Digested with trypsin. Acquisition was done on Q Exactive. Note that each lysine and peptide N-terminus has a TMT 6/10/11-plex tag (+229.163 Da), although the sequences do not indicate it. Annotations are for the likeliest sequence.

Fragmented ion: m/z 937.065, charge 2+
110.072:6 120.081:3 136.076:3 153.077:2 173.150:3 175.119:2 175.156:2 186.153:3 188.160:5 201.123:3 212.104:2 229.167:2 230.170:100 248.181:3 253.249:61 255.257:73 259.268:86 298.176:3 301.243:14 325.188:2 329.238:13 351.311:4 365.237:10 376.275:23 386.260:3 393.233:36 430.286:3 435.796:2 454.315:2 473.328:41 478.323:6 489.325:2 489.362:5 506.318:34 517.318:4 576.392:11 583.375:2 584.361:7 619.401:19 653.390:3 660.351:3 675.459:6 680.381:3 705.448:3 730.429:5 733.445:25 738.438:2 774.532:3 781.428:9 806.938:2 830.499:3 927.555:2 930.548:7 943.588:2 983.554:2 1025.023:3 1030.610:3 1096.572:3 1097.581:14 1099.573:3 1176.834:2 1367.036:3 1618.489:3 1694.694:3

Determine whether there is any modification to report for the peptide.
Modifications to report: none.

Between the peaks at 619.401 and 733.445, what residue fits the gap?
Difference 114.044, in line with asparagine (N) (residue mass 114.043).

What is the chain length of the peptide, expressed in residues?
The peptide is 12 residues long.

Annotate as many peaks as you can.
376.28	y_1
473.33	y_2
730.43	y_4
930.55	y_6
393.23	b_1
506.32	b_2
619.40	b_3
733.45	b_4
830.50	b_5
943.59	b_6
1030.61	b_7
583.38	y_3-H2O
584.36	y_3-NH3
365.24	a_1
478.32	a_2
705.45	a_4
298.18	int PIS
325.19	int INP
136.08	immonium Y
230.17	cleaved tag

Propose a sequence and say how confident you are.
1. YLINPISLEQPK 99%

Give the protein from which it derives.
Amine oxidase (KIW84_053182, A0A9D4WPS3, Pisum sativum), residues 291 to 302.